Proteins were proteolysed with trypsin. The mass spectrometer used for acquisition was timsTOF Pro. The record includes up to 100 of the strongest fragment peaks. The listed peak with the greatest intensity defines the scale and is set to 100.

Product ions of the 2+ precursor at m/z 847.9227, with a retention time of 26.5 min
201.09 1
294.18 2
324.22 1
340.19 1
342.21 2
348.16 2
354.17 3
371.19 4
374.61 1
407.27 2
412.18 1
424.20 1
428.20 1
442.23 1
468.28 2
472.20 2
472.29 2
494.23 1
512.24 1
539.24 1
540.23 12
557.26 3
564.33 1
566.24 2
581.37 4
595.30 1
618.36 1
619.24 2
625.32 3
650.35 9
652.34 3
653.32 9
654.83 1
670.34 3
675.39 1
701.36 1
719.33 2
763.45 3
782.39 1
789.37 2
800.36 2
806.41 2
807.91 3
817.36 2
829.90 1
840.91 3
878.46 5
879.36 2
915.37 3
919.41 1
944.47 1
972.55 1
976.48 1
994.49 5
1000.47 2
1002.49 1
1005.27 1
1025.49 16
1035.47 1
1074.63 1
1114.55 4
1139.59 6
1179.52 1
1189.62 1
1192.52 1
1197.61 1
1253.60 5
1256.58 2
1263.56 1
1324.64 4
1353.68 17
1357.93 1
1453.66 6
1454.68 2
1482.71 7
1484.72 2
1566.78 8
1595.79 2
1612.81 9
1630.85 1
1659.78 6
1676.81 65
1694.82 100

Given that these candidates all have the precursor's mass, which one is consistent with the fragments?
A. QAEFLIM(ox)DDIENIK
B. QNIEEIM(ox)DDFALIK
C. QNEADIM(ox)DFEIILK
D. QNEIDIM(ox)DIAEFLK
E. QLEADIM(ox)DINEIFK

E (QLEADIM(ox)DINEIFK).

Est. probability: 0.99
Annotation: 294.18 (y(2)+ +FK), 407.27 (y(3)+ +I), 650.35 (y(5)+ +NE), 878.46 (y(7)+ +DI), 1025.49 (y(8)+ +M(ox)), 1253.60 (y(10)+ +DI), 1324.64 (y(11)+ +A), 1453.66 (y(12)+ +E), 1566.78 (y(13)+ +L), 371.19 (b(3)+ +QLE), 442.23 (b(4)+ +A), 557.26 (b(5)+ +D), 670.34 (b(6)+ +I), 1189.62 (y(10)-CH4SO+), 354.17 (b(3)-NH3+), 539.24 (b(5)-H2O+), 540.23 (b(5)-NH3+), 652.34 (b(6)-H2O+), 653.32 (b(6)-NH3+), 800.36 (b(7)-NH3+), 915.37 (b(8)-NH3+), 1484.72 (b(13)-CH4SO+), 1694.82 (p+), 472.20 (internal DINE)